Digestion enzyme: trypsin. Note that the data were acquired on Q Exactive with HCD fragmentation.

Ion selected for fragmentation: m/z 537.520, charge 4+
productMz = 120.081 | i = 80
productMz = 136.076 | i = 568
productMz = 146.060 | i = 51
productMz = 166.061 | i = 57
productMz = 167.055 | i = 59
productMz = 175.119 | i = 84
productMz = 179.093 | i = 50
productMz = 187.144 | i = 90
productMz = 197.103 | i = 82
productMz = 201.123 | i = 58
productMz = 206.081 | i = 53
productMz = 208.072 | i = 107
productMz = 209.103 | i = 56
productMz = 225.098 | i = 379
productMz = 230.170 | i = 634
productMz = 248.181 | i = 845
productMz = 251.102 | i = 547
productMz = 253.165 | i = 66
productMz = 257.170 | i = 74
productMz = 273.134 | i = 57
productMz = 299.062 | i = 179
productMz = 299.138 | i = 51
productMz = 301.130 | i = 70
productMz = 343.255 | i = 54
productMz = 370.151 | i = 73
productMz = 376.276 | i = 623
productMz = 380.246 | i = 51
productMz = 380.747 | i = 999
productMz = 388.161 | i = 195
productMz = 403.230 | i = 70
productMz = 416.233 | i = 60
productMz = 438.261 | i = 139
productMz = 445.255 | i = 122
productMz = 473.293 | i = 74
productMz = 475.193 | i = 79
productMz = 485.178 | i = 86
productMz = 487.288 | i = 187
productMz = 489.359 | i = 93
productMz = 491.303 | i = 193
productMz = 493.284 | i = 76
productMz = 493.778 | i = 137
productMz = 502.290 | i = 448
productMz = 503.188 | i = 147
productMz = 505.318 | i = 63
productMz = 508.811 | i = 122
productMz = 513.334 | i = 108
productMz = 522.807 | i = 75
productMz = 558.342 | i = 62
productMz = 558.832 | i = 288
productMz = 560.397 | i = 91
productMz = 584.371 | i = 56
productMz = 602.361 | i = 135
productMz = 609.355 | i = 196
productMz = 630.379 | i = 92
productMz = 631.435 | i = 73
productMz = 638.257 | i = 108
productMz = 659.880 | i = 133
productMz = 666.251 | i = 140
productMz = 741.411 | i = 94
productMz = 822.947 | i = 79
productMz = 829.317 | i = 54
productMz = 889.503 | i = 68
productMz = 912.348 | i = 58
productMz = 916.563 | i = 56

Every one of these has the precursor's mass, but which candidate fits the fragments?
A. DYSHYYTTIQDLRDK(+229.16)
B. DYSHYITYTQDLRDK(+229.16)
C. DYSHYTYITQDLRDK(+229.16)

Answer: A (DYSHYYTTIQDLRDK(+229.16)).

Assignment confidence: 0.99
Ion assignments: y1 at 376.276, y2 at 491.303, y4^2 at 380.747, y5^2 at 438.261, y6^2 at 502.290, y7^2 at 558.832, y8^2 at 609.355, y9^2 at 659.880, y10^2 at 741.411, y11^2 at 822.947, b4 at 503.188, b5 at 666.251, b6 at 829.317, y2-H2O at 473.293, y3-NH3 at 630.379, y6-H2O^2 at 493.284, y6-NH3^2 at 493.778, b4-H2O at 485.178, b7-H2O at 912.348, a2 at 251.102, a4 at 475.193, a5 at 638.257, internal SH-CO at 197.103, internal SH at 225.098, internal HY-CO at 273.134, internal HY at 301.130, internal YSH-H2O at 370.151, internal YSH at 388.161, Y immonium at 136.076, whole tag at 230.170